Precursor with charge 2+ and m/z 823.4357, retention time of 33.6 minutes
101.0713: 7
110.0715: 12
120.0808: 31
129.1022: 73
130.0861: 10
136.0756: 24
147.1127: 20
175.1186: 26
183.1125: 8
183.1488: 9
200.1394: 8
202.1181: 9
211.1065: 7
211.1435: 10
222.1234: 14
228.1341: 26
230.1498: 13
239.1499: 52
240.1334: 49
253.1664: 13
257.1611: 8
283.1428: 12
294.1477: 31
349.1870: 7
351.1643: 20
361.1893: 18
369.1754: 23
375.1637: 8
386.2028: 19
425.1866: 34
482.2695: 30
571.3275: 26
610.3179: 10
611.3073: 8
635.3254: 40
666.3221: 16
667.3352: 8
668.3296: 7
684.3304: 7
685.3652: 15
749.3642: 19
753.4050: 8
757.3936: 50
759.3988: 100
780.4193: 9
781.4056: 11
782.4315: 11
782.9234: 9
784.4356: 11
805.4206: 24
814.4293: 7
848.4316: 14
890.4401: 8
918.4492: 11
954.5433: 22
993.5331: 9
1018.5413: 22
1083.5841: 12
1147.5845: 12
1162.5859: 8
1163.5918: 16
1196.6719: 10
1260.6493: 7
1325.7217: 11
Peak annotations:
m/z 147.1127: y1 +K
m/z 294.1477: y2 +M(ox)
m/z 425.1866: y3 +M
m/z 635.3254: y5 +PI
m/z 749.3642: y6 +N
m/z 848.4316: y7 +V
m/z 1018.5413: y9 +GI
m/z 1147.5845: y10 +E
m/z 1260.6493: y11 +L
m/z 759.3988: y13^2 +KE
m/z 257.1611: b2 +QK
m/z 386.2028: b3 +E
m/z 129.1022: y1-H2O
m/z 130.0861: y1-NH3
m/z 230.1498: y2-CH4SO
m/z 361.1893: y3-CH4SO
m/z 571.3275: y5-CH4SO
m/z 685.3652: y6-CH4SO
m/z 784.4356: y7-CH4SO
m/z 954.5433: y9-CH4SO
m/z 1083.5841: y10-CH4SO
m/z 1196.6719: y11-CH4SO
m/z 239.1499: b2-H2O
m/z 240.1334: b2-NH3
m/z 369.1754: b3-NH3
m/z 610.3179: b5-H2O
m/z 611.3073: b5-NH3
m/z 667.3352: b6-H2O
m/z 668.3296: b6-NH3
m/z 780.4193: b7-H2O
m/z 781.4056: b7-NH3
m/z 993.5331: b9-H2O
m/z 101.0713: a1
m/z 814.4293: p-H2O^2
m/z 183.1488: internal PI-CO
m/z 211.1435: internal PI
Suggested sequence: QKELEGIVNPIMM(ox)K
Reliability: 95%
Next best: none
Chemical formula: C71H124N18O22S2; Error: -0.6 ppm; Share of listed intensity explained: 64%; Neutral mass: 1644.857 Da

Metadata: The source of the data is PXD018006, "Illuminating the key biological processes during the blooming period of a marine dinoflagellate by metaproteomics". The sample analysed here came from Prorocentrum donghaiense. Sample details: material: cells (field phytoplankton); setting: coastal sea, dinoflagellate bloom area; extract: tryptic peptides, high-pH reversed-phase fraction. For digestion, trypsin was used. Recorded with HCD fragmentation (instrument: Q Exactive HF).